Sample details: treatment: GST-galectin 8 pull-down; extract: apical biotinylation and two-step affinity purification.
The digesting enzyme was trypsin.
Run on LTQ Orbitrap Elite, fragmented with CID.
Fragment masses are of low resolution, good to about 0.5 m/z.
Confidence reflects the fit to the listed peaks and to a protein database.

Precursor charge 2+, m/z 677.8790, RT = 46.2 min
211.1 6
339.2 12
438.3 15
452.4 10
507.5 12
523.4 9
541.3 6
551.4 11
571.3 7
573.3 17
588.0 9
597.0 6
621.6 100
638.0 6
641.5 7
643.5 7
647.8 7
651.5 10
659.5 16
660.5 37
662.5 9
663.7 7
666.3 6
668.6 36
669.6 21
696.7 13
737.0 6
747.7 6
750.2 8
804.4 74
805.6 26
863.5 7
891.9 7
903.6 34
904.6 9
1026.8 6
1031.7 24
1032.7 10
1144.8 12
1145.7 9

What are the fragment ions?
573.3	y5
747.7	y6 +C(pam)
804.4	y7 +G
903.6	y8 +V
1031.7	y9 +Q
1144.8	y10 +L
621.6	y11(2+) +P
211.1	b2 +IP
452.4	b4 +LQ
551.4	b5 +V
507.5	y9-H2O(2+)
523.4	a5
668.6	prec-H2O(2+)
805.6	y7 13C
904.6	y8 13C
1032.7	y9 13C
1145.7	y10 13C

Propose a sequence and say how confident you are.
IPLQVGC(pam)GEVLR
Assignment confidence: high